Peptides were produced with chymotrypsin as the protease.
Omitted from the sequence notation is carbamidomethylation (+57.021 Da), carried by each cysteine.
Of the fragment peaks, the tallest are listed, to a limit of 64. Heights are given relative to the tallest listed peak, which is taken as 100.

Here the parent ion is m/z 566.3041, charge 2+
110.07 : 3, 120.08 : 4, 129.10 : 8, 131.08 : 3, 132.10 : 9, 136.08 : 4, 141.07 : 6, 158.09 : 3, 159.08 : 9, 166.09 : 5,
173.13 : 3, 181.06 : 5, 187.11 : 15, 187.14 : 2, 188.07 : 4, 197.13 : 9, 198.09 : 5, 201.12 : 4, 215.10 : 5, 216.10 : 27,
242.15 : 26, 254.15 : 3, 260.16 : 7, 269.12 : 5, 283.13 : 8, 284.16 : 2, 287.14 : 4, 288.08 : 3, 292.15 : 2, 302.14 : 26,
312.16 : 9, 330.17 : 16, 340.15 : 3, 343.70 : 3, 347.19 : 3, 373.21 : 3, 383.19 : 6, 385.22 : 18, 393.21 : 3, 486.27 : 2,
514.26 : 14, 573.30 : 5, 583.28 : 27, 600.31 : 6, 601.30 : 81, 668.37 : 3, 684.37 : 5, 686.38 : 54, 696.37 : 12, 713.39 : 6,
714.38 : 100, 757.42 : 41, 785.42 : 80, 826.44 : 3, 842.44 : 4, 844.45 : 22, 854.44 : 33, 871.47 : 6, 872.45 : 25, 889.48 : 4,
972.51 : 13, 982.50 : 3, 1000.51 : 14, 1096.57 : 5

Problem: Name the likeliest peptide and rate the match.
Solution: RIDESIASQL
Conf.: very strong

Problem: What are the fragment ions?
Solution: y1 132.10 | y2 260.16 | y3 347.19 | b3 385.22 | b4 514.26 | b5 601.30 | b6 714.38 | b7 785.42 | b7^2+ 393.21 | b8 872.45 | b9 1000.51 | y2-H2O 242.15 | y3-NH3 330.17 | b5-H2O 583.28 | b5-H2O^2+ 292.15 | b6-H2O 696.37 | b8-H2O 854.44 | b9-H2O 982.50 | a4 486.27 | a5 573.30 | a6 686.38 | a7 757.42 | a8 844.45 | a9 972.51 | AS-CO internal 131.08 | AS-H2O internal 141.07 | AS internal 159.08 | SI-CO internal 173.13 | SQ-H2O internal 198.09 | SI internal 201.12 | SQ internal 216.10 | ASQ-H2O internal 269.12 | ASQ internal 287.14

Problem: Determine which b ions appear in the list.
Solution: b3, b4, b5, b6, b7, b8 and b9.

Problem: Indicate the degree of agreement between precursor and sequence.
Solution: By calculation the m/z is 566.3039, which means an error of +0.4 ppm.